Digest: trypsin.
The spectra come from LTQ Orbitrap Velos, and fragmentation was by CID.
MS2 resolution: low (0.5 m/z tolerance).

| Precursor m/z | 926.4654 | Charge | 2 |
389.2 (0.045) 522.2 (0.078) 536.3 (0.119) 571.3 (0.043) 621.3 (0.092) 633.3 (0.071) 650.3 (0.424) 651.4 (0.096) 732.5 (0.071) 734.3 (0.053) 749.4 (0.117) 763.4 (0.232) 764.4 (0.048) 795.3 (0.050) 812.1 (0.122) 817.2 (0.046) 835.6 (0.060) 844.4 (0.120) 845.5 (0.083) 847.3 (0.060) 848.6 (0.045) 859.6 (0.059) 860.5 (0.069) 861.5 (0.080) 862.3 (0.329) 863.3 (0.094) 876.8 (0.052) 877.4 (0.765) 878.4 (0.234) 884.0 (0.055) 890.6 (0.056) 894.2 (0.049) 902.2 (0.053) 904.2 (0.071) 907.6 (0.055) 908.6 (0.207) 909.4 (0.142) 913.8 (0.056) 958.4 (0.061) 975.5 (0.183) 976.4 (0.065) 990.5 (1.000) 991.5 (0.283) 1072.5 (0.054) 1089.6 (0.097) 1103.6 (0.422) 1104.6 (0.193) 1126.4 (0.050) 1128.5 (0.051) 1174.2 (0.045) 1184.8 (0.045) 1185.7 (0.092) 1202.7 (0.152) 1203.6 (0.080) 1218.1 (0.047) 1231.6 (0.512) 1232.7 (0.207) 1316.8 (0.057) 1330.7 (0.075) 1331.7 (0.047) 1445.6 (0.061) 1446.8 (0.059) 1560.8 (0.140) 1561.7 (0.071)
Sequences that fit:
1) YQDDVQILNINFVDR | near certain
Modifications: none; Precursor error: -0.0 ppm; Explained intensity: 79%; Backbone bonds with an ion: 10 of 14; Order not fixed by the main ion series: Y1-Q2, V13-R15
Matched peaks: 389.2: y3, 522.2: b4, 536.3: y4, 621.3: b5, 633.3: y5-NH3, 650.3: y5, 651.4: y5 M+1, 749.4: b6, 763.4: y6, 764.4: y6 M+1, 844.4: b7-H2O, 845.5: b7-H2O M+1, 862.3: b7, 863.3: b7 M+1, 877.4: y7, 878.4: y7 M+1, 958.4: b8-NH3, 975.5: b8, 976.4: b8 M+1, 990.5: y8, 991.5: y8 M+1, 1072.5: b9-NH3, 1089.6: b9, 1103.6: y9, 1104.6: y9 M+1, 1185.7: b10-NH3, 1202.7: b10, 1203.6: b10 M+1, 1231.6: y10, 1232.7: y10 M+1, 1316.8: b11, 1330.7: y11, 1331.7: y11 M+1, 1445.6: b12-H2O, 1560.8: y13, 1561.7: y13 M+1